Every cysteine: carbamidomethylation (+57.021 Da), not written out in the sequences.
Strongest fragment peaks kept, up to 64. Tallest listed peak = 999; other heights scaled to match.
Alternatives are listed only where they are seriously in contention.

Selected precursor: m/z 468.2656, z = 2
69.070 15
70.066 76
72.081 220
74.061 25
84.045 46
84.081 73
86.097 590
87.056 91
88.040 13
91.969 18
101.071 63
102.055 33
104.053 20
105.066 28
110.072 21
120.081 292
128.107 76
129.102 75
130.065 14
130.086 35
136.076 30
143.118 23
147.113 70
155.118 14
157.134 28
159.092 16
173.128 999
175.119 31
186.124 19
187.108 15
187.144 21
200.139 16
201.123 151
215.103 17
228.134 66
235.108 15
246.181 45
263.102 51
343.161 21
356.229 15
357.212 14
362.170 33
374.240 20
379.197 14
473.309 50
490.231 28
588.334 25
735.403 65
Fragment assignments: 147.113 -> y1 +K; 246.181 -> y2 +V; 374.240 -> y3 +Q; 473.309 -> y4 +V; 588.334 -> y5 +D; 735.403 -> y6 +F; 201.123 -> b2 +SI; 129.102 -> y1-H2O; 130.086 -> y1-NH3; 356.229 -> y3-H2O; 357.212 -> y3-NH3; 173.128 -> a2; 187.108 -> int(DV-CO); 200.139 -> int(VQ-CO); 215.103 -> int(DV); 228.134 -> int(VQ); 235.108 -> int(FD-CO); 263.102 -> int(FD); 343.161 -> int(DVQ); 362.170 -> int(FDV); 490.231 -> int(FDVQ); 72.081 -> immonium V; 84.045 -> immonium Q-NH3; 84.081 -> immonium K-NH3; 86.097 -> immonium L/I; 88.040 -> immonium D; 101.071 -> immonium Q; 120.081 -> immonium F
Peptide matches:
1) SIFDVQVK, leaning, 75%
2) SLFDVQVK, doubtful, 25%

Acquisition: Protein digestion was performed with trypsin. The instrument in this experiment was Q Exactive; ions were fragmented by HCD.